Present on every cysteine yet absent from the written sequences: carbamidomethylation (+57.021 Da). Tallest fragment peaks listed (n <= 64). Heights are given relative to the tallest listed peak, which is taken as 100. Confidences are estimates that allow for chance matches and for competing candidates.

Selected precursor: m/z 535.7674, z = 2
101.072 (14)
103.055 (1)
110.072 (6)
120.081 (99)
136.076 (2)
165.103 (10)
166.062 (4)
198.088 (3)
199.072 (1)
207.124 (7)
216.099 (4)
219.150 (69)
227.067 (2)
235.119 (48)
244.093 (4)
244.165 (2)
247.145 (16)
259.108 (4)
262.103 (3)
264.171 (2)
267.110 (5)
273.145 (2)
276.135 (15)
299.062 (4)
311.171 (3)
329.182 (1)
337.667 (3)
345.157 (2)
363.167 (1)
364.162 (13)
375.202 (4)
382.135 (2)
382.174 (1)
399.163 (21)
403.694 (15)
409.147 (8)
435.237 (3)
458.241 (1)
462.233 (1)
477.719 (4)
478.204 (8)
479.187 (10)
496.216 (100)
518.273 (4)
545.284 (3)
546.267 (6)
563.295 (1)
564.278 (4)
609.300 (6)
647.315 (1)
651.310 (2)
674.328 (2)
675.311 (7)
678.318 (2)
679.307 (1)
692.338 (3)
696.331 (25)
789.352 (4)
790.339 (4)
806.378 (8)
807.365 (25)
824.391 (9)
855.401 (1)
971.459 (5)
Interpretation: VFQSLPHEN
Certainty: 99%
Modifications: none
Molecular formula: C48H71N13O15
Theoretical neutral mass: 1069.5193 Da
Precursor mass error: +0.9 ppm
Matched intensity: 86%
Assigned peaks: 101.072 [imm. Q], 110.072 [imm. H], 120.081 [imm. F], 198.088 [QS-18 internal], 207.124 [PH-28 internal], 216.099 [QS internal], 219.150 [a2], 235.119 [PH internal], 244.093 [y2-18], 247.145 [b2], 262.103 [y2], 267.110 [HE internal], 276.135 [FQ internal], 311.171 [QSL-18 internal], 329.182 [QSL internal], 345.157 [FQS-18 internal], 363.167 [FQS internal], 364.162 [PHE internal], 375.202 [b3], 382.135 [y3-17], 399.163 [y3], 403.694 [y7-18(2+)], 435.237 [SLPH internal], 462.233 [b4], 477.719 [y8-17(2+)], 478.204 [y4-18], 479.187 [y4-17], 496.216 [y4], 609.300 [y5], 678.318 [y6-18], 679.307 [y6-17], 696.331 [y6], 806.378 [y7-18], 807.365 [y7-17], 824.391 [y7], 971.459 [y8]

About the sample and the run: Species of origin: Homo sapiens. Sample conditions: material: bladder tissue; method: LC-MS/MS, Q Exactive HF. Tandem mass spectra were obtained by HCD.